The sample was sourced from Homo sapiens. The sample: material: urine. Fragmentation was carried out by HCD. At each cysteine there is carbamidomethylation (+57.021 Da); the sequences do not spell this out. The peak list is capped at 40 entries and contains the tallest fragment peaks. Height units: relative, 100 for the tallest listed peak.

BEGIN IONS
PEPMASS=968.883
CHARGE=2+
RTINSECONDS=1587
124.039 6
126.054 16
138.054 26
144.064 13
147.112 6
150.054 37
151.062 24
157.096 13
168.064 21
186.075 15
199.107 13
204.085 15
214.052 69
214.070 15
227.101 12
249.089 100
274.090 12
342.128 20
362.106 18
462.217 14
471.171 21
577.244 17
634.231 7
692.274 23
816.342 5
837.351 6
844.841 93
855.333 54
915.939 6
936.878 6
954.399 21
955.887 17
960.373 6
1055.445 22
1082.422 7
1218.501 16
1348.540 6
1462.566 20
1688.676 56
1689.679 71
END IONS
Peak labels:
147.112 → y1
462.217 → y4
577.244 → y5
692.274 → y6
855.333 → y7
954.399 → y8
1055.445 → y9
1218.501 → y10
1462.566 → y12
1688.676 → y14
844.841 → y14(2+)
249.089 → b2
1082.422 → b9
936.878 → precursor-CH4SO(2+)
960.373 → precursor-NH3(2+)
199.107 → internal PE-CO
227.101 → internal PE
342.128 → internal PED
471.171 → internal PEDE
634.231 → internal PEDEY
1689.679 → y14 isotope
Possible peptides:
* TM(+15.99)PEDEYTVYDDGEEK (99%)
PTMs: oxidation on M2 | Formula: C81H117N17O36S | Monoisotopic mass: 1935.7568 Da | Bond coverage: 10 of 15 | Protein match: Vitronectin (VTN, P04004) | Order not shown by the fragments: T1-M2, P3-E4, D5-E6, G13-E15